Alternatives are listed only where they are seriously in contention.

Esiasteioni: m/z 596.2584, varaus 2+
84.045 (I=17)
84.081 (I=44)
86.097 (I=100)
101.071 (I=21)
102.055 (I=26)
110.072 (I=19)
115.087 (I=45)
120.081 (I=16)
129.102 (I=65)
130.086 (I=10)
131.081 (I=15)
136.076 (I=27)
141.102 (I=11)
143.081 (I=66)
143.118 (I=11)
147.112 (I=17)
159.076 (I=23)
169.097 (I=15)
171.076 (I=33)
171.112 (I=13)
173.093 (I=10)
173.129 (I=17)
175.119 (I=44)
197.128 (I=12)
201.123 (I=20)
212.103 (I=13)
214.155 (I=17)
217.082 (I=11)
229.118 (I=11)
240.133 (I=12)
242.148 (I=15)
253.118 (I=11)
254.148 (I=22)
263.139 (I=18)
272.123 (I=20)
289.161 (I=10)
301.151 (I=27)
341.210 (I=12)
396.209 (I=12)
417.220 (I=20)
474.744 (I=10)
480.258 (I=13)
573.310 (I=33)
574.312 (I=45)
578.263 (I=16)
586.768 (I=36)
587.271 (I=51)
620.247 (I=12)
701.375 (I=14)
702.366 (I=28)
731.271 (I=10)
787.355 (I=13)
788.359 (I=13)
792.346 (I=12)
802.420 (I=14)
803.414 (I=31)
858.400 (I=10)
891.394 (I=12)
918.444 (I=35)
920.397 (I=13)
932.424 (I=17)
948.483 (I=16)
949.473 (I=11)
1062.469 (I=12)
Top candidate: no confident match
Measured neutral mass: 1190.502 Da

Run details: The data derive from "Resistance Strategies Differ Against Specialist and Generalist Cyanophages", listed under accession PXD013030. Sample details: organism: Synechococcus; treatment: cyanophage infection. Proteins were digested with trypsin. Peptides were fragmented with HCD and the spectra were recorded on Q Exactive.